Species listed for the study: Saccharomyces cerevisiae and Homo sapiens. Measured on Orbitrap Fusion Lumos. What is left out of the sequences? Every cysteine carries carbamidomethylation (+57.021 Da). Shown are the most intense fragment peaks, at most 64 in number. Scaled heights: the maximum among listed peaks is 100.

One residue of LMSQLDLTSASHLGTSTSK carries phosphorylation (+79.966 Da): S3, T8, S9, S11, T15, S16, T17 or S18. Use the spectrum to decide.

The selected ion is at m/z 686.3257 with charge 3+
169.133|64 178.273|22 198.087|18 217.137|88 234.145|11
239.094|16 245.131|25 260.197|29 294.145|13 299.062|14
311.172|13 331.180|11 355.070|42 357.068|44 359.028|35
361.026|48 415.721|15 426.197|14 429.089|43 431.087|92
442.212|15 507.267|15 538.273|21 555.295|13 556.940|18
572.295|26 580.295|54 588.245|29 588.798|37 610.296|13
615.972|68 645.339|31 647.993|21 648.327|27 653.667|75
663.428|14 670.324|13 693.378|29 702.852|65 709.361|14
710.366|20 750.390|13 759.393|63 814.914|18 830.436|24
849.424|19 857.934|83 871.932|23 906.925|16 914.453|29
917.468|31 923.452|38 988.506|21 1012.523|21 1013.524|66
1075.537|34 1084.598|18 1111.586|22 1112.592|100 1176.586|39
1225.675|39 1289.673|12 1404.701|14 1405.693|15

The modified residue is S3: LMS[Phospho]QLDLTSASHLGTSTSK. The fragment evidence, y14++ at 702.852, y15++ at 759.393 and y12 at 1176.586, agrees with S3 but not with T8. Placement on S3 fits y14++ at 702.852, y15++ at 759.393 and y12 at 1176.586; placement on S9 does not. y14++ at 702.852, y15++ at 759.393 and y12 at 1176.586 can be explained by S3 but not by S11.

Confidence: secure, 99%
Marked peaks: 234.145 [y2], 580.295 [y6], 693.378 [y7], 830.436 [y8], 415.721 [y8++], 917.468 [y9], 988.506 [y10], 1075.537 [y11], 538.273 [y11++], 1176.586 [y12], 588.798 [y12++], 1289.673 [y13], 645.339 [y13++], 1404.701 [y14], 702.852 [y14++], 759.393 [y15++], 906.925 [y17++], 245.131 [b2], 750.390 [y15-H2O++], 814.914 [y16-NH3++], 857.934 [y17-H3PO4++], 923.452 [y18-H3PO4++], 442.212 [b4-H3PO4], 555.295 [b5-H3PO4], 670.324 [b6-H3PO4], 217.137 [a2], 653.667 [precursor-H3PO4+++], 1405.693 [y14 iso1]